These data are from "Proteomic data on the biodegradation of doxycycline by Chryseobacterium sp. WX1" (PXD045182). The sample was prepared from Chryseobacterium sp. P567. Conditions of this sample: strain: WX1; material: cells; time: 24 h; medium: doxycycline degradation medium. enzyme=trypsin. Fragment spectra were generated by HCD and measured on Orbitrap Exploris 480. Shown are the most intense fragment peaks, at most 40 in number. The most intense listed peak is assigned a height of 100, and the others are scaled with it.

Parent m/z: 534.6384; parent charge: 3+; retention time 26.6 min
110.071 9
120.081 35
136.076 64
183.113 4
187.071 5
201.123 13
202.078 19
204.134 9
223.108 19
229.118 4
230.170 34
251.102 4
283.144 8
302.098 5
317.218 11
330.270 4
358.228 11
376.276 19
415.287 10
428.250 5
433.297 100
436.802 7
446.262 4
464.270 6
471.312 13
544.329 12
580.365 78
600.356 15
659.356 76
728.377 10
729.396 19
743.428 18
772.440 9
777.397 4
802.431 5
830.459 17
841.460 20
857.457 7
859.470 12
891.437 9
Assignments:
433.30,y2
580.37,y3
659.36,b4
136.08,Imm-Y
120.08,Imm-F
230.17,tag ion
841.46,b6-H2O
376.28,y1
223.11,int. SY-CO
743.43,y4
830.46,y5
201.12,int. IS
544.33,b3
859.47,b6
415.29,b2
772.44,b5
302.10,int. GED
187.07,int. GE
183.11,int. IS-H2O
251.10,int. SY
229.12,int. DI
330.27,a1
ID: K(tmt)GEDISYFGK(tmt) (prob. 0.90) or (tmt)-KGEDISYFGK(tmt) (prob. 0.05)
Modifications: a TMT 6/10/11-plex tag on K1 and a TMT 6/10/11-plex tag on K10 | Mass error: +4.2 ppm | Neutral mass: 1600.893 Da